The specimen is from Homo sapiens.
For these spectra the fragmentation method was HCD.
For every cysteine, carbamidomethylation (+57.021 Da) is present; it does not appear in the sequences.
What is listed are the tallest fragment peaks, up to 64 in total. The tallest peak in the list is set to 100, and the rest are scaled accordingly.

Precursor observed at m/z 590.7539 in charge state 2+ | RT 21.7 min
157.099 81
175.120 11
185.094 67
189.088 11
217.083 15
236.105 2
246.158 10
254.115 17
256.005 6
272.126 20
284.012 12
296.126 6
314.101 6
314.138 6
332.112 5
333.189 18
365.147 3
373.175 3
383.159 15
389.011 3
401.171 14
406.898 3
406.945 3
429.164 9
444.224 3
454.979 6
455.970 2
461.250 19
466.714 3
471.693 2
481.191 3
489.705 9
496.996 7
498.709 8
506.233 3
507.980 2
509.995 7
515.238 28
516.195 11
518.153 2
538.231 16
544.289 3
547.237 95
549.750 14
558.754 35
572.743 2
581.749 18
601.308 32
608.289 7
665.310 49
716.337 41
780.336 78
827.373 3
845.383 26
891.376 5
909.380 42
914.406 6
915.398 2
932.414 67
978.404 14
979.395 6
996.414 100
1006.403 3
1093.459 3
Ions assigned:
ion	m/z
a2	157.099
y1	175.120
b2	185.094
int SE-CO	189.088
int SE	217.083
y2	246.158
b3-H2O	254.115
b3	272.126
int PSE-H2O	296.126
int SED-H2O	314.101
int PSE	314.138
int SED	332.112
y3	333.189
a4	373.175
b4-H2O	383.159
b4	401.171
int PSED	429.164
y4-NH3	444.224
y4	461.250
y9-CH4SO 2+	466.714
y9-H2O 2+	489.705
y9 2+	498.709
y10-CH4SO 2+	515.238
b5	516.195
y10-H2O 2+	538.231
y5-CH4SO	544.289
y10 2+	547.237
prec-CH4SO 2+	558.754
prec-H2O 2+	581.749
y6-CH4SO	601.308
y5	608.289
y6	665.310
y7-CH4SO	716.337
y7	780.336
y8-CH4SO	845.383
y8-H2O	891.376
y8	909.380
y9-CH4SO	932.414
y9-H2O	978.404
y9-NH3	979.395
y9	996.414
y10	1093.459
Assignment: SPSEDGM(+15.99)QSAR (confidence 0.99)
Chemical formula: C44H73N15O21S
Calculated monoisotopic mass: 1179.4826 Da
Error: +9.0 ppm
Explained intensity: 92%
Cleavages seen: 10 of 10
Species: Homo sapiens
Observed mass: 1179.493 Da
Residues whose order the peaks leave open: none